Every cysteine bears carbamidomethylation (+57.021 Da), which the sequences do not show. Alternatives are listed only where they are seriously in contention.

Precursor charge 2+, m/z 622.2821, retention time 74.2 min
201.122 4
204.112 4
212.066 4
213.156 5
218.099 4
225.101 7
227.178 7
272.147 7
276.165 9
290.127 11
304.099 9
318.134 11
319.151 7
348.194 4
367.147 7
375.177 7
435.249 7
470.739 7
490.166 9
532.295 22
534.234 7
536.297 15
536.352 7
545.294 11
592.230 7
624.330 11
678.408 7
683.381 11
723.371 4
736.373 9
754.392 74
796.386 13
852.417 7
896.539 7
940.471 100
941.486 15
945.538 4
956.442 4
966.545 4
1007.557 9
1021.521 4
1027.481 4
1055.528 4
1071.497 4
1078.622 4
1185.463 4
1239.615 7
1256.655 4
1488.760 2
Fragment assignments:
| m/z | ion |
|---|---|
| 276.165 | y2 +TR |
| 754.392 | y6 |
| 940.471 | y7 +W |
| 470.739 | y7(2+) |
| 1071.497 | y8 +M |
| 304.099 | b3 +DGM |
| 490.166 | b4 +W |
| 736.373 | y6-18 |
| 348.194 | int SFL |
Leading candidate: DGMWMSFLTR
Conf.: 0.90
Elemental formula: C55H82N14O15S2; Monoisotopic mass: 1242.5525 Da; Error: -2.3 ppm; Intensity explained: 44%; Backbone bonds with an ion: 4 of 9; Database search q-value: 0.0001; Neutral mass: 1242.550 Da

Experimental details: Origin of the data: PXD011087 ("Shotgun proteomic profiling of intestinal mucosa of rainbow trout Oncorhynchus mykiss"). Taxonomy: Oncorhynchus mykiss. Sample details: material: posterior intestinal mucosa; treatment: Yersinia ruckeri biotype 1 (CSF007-82) bath exposure; time: 3 days post exposure; extract: FASP tryptic digest. Peptides were generated by digestion with trypsin. Note that the instrument was TripleTOF 5600.